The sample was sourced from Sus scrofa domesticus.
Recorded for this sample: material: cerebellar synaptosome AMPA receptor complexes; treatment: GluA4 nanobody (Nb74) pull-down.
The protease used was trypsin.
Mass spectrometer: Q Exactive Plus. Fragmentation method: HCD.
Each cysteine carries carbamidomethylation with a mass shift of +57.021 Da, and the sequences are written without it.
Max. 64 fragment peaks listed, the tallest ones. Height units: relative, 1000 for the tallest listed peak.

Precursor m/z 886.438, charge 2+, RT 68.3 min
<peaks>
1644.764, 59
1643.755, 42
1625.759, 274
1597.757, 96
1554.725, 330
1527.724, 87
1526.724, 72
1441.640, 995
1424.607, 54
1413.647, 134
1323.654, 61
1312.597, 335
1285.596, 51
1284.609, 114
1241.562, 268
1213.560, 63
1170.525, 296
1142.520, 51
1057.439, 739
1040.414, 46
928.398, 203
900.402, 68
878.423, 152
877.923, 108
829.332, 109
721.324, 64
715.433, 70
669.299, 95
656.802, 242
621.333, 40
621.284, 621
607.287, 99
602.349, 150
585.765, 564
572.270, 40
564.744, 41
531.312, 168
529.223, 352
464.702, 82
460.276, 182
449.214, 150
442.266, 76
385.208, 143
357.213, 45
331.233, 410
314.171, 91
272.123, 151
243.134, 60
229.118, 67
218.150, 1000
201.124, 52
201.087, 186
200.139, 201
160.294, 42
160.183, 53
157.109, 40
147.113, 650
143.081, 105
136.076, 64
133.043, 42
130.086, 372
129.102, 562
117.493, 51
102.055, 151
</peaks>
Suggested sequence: RYEGYCVELAAEIAK - 0.99
Share of listed intensity explained: 95%; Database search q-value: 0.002; Residues the ladder does not order: R1-E3, G4-Y5
Annotated peaks:
<peaks>
1644.764, 59 none
1643.755, 42 none
1625.759, 274 b14
1597.757, 96 y14-H2O
1554.725, 330 b13
1527.724, 87 a13 iso1
1526.724, 72 a13
1441.640, 995 b12
1424.607, 54 b12-NH3
1413.647, 134 a12
1323.654, 61 y12
1312.597, 335 b11
1285.596, 51 none
1284.609, 114 a11
1241.562, 268 b10
1213.560, 63 a10
1170.525, 296 b9
1142.520, 51 none
1057.439, 739 b8
1040.414, 46 b8-NH3
928.398, 203 b7
900.402, 68 a7
878.423, 152 precursor-NH3²⁺ iso1
877.923, 108 precursor-NH3²⁺
829.332, 109 b6
721.324, 64 b12²⁺
715.433, 70 y7
669.299, 95 b5
656.802, 242 b11²⁺
621.333, 40 none
621.284, 621 b10²⁺
607.287, 99 none
602.349, 150 y6
585.765, 564 b9²⁺
572.270, 40 none
564.744, 41 none
531.312, 168 y5
529.223, 352 b8²⁺
464.702, 82 b7²⁺
460.276, 182 y4
449.214, 150 b3
442.266, 76 y4-H2O
385.208, 143 int(ELAA)
357.213, 45 none
331.233, 410 y3
314.171, 91 int(ELA)
272.123, 151 int(AAE)
243.134, 60 int(EL)
229.118, 67 int(VE)
218.150, 1000 y2
201.124, 52 y2-NH3
201.087, 186 int(AE)
200.139, 201 y2-H2O
160.294, 42 none
160.183, 53 none
157.109, 40 none
147.113, 650 y1
143.081, 105 int(AA)
136.076, 64 imm Y
133.043, 42 imm C(cam)
130.086, 372 y1-NH3
129.102, 562 y1-H2O
117.493, 51 none
102.055, 151 imm E
</peaks>